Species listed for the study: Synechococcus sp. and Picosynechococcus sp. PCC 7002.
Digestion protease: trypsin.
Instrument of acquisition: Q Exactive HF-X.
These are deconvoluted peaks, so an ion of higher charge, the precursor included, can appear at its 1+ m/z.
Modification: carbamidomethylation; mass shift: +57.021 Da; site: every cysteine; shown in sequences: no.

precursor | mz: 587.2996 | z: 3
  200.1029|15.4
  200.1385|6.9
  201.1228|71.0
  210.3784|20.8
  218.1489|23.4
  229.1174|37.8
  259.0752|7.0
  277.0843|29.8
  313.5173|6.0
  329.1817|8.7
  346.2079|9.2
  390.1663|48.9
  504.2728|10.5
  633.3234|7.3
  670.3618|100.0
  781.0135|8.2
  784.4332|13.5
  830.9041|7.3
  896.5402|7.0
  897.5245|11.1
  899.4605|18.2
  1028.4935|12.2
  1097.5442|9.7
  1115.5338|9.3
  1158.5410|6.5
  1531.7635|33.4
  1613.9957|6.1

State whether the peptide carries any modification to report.
No modification to report.

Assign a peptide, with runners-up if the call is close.
VEAQLRSDLDESAQAK
ID confidence: almost certain, 99%

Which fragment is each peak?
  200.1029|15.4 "int AQ"
  200.1385|6.9 "y2-H2O"
  201.1228|71.0 "a2"
  210.3784|20.8 "n/a"
  218.1489|23.4 "y2"
  229.1174|37.8 "b2"
  259.0752|7.0 "n/a"
  277.0843|29.8 "n/a"
  313.5173|6.0 "n/a"
  329.1817|8.7 "y3-NH3"
  346.2079|9.2 "y3"
  390.1663|48.9 "n/a"
  504.2728|10.5 "y5"
  633.3234|7.3 "y6"
  670.3618|100.0 "n/a"
  781.0135|8.2 "n/a"
  784.4332|13.5 "b7"
  830.9041|7.3 "y15++"
  896.5402|7.0 "n/a"
  897.5245|11.1 "n/a"
  899.4605|18.2 "b8"
  1028.4935|12.2 "n/a"
  1097.5442|9.7 "n/a"
  1115.5338|9.3 "n/a"
  1158.5410|6.5 "n/a"
  1531.7635|33.4 "y14"
  1613.9957|6.1 "n/a"

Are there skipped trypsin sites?
The count is 1, after R6.